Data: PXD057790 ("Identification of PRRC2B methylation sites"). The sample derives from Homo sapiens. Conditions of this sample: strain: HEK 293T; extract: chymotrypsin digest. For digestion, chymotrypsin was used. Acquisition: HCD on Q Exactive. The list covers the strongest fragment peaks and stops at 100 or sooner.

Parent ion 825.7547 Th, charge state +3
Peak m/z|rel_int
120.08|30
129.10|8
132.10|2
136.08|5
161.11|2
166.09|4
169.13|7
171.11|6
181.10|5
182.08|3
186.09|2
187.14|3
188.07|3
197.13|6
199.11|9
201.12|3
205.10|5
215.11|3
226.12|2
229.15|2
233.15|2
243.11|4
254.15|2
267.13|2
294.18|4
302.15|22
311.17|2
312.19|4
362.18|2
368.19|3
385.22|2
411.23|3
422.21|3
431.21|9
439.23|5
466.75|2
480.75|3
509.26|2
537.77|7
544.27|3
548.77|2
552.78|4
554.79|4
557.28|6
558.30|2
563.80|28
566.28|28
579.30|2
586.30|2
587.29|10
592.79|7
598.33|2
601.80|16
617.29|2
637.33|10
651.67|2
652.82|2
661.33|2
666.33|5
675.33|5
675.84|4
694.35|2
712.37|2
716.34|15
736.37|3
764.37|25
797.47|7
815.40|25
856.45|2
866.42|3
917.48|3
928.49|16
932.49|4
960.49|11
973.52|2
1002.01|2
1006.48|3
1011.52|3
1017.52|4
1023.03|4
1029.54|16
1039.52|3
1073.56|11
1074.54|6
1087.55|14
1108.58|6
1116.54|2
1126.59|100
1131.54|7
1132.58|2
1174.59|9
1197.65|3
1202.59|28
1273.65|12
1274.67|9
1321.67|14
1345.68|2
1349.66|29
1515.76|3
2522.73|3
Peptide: SFGRGSTAPVGGGAFPTIVEREPW (high)
Modifications: none
Elemental formula: C112H167N31O33
Calculated monoisotopic mass: 2474.2343 Da
Intensity explained: 81%
Backbone bonds with an ion: 16 of 23
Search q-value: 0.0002
Protein: Protein disulfide-isomerase A6 (PDIA6, Q15084)
Protein positions: 389-412
Protein's organism: Homo sapiens
Order taken from the database: S1-A8
Peak assignments:
| m/z | ion |
|---|---|
| 205.10 | y1 +W |
| 302.15 | y2 +P |
| 587.29 | y4 +RE |
| 716.34 | y5 +E |
| 815.40 | y6 +V |
| 928.49 | y7 +I |
| 1029.54 | y8 +T |
| 1126.59 | y9 +P |
| 563.80 | y9++ |
| 1273.65 | y10 +F |
| 637.33 | y10++ |
| 1515.76 | y14 |
| 856.45 | y16++ +PV |
| 764.37 | b8 |
| 431.21 | b9++ +P |
| 960.49 | b10 +V |
| 480.75 | b10++ |
| 1017.52 | b11 +G |
| 509.26 | b11++ |
| 1074.54 | b12 +G |
| 537.77 | b12++ |
| 1131.54 | b13 +G |
| 566.28 | b13++ |
| 1202.59 | b14 +A |
| 601.80 | b14++ |
| 1349.66 | b15 +F |
| 675.33 | b15++ |
| 1023.03 | b21++ |
| 1087.55 | b22++ +E |
| 1011.52 | y8-H2O |
| 1108.58 | y9-H2O |
| 554.79 | y9-H2O++ |
| 422.21 | b9-H2O++ |
| 557.28 | b13-H2O++ |
| 592.79 | b14-H2O++ |
| 666.33 | b15-H2O++ |
| 736.37 | a8 |
| 1174.59 | a14 |
| 1321.67 | a15 |
| 169.13 | int PV-CO |
| 171.11 | int PT-CO |
| 181.10 | int PT-H2O |
| 186.09 | int GGA |
| 197.13 | int PV |
| 199.11 | int PT |
| 243.11 | int GGGA |
| 254.15 | int PVG |
| 294.18 | int PTI-H2O |
| 311.17 | int PVGG |
| 312.19 | int PTI |
| 368.19 | int PVGGG |
| 385.22 | int VER |
| 439.23 | int PVGGGA |
| 120.08 | immonium F |